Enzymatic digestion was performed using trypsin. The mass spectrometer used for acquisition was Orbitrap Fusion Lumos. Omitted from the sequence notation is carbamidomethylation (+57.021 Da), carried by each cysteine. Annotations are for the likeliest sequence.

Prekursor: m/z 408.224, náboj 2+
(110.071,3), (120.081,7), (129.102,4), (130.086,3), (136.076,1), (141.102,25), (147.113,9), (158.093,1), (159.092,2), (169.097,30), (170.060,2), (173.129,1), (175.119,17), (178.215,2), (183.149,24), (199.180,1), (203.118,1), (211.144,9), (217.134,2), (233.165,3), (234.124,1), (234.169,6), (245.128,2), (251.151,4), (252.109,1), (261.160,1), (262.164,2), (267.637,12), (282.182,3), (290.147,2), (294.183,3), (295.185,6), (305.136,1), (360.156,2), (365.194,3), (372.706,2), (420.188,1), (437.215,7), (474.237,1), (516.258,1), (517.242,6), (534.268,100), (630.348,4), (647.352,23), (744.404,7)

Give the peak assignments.
y4 = 534.268, b2 = 169.097, a2 = 141.102, int(PL-CO) = 183.149, y5 = 647.352, y1 = 175.119, y4^2 = 267.637, int(PL) = 211.144, y6 = 744.404, y3 = 437.215, F immonium = 120.081, y4-NH3 = 517.242, b3 = 282.182, int(PF) = 245.128, int(PF-CO) = 217.134, y2 = 290.147, int(PFD) = 360.156, y6^2 = 372.706, y3-NH3 = 420.188, y1-NH3 = 158.093, y4-H2O = 516.258

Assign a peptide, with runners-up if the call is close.
APLPFDR (secure)

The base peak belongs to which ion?
The peak at m/z 534.268 is y4: the last 4 residues (PFDR), charge 1+.